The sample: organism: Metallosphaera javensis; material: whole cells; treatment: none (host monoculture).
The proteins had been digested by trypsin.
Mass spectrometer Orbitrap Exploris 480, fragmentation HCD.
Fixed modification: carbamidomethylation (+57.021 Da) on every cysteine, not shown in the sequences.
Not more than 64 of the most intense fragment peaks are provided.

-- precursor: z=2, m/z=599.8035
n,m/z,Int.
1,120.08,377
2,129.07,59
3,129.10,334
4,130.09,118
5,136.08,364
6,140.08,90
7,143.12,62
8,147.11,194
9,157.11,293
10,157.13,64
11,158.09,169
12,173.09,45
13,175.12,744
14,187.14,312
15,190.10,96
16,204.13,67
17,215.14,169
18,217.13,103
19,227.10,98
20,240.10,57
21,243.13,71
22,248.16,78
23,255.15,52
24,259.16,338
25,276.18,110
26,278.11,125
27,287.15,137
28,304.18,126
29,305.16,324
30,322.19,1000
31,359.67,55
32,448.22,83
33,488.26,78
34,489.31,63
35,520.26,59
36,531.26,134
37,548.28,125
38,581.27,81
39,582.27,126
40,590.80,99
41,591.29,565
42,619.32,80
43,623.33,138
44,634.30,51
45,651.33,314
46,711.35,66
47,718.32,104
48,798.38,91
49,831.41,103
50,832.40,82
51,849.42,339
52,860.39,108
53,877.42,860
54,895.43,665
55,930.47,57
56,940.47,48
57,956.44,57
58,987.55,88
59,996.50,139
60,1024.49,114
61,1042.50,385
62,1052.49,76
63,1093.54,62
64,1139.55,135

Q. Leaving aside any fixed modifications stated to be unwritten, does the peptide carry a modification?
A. No reportable modification.

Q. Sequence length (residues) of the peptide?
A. The peptide is 9 residues long.

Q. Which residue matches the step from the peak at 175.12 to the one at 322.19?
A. Peak-to-peak difference 147.07; matches phenylalanine (F), residue mass 147.07.

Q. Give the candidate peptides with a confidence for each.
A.
1. RFPSYPEFR 99%

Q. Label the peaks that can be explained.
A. 175.12 y1; 322.19 y2; 548.28 y4; 711.35 y5; 798.38 y6; 895.43 y7; 448.22 y7^2; 1042.50 y8; 304.18 b2; 488.26 b4; 651.33 b5; 877.42 b7; 1024.49 b8; 157.11 y1-18; 158.09 y1-17; 305.16 y2-17; 531.26 y4-17; 287.15 b2-17; 634.30 b5-17; 860.39 b7-17; 276.18 a2; 623.33 a5; 849.42 a7; 996.50 a8; 590.80 parent-18^2; 591.29 parent-17^2; 227.10 int. PE; 120.08 imm. F; 136.08 imm. Y